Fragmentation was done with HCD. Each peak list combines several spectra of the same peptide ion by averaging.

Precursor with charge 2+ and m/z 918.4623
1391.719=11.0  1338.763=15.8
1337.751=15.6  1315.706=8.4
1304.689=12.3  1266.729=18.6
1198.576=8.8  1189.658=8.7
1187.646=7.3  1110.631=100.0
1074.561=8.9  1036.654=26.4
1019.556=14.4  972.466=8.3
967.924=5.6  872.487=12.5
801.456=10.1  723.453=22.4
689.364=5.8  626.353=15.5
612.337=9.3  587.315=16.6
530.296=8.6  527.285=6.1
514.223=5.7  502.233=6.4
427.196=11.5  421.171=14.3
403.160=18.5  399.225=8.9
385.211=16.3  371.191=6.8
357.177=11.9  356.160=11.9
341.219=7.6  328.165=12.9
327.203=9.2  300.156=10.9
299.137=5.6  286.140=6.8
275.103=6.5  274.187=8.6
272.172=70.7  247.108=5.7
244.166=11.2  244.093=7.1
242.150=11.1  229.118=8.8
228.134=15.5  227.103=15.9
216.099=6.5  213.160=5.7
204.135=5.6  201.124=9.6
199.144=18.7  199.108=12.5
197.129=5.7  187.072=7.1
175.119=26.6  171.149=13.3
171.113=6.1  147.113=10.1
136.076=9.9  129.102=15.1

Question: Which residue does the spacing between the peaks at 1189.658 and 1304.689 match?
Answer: Subtraction gives 115.031, which matches the residue mass of asparagine (N) with deamidation (115.027).

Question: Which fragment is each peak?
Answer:
147.113 y1
204.135 y2
530.296 y6
587.315 y7
801.456 y9
872.487 y10
1019.556 y11
1189.658 y13
1304.689 y14
1391.719 y15
227.103 b2
129.102 y1-H2O
356.160 b3-H2O
427.196 b4-H2O
199.108 a2

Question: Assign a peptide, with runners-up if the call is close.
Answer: EPFASN[+0.9840]GLFAITGPTGAGK
Certainty: 0.99
Next best: -

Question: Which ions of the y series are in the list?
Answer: y1, y2, y6, y7, y9, y10, y11, y13, y14 and y15.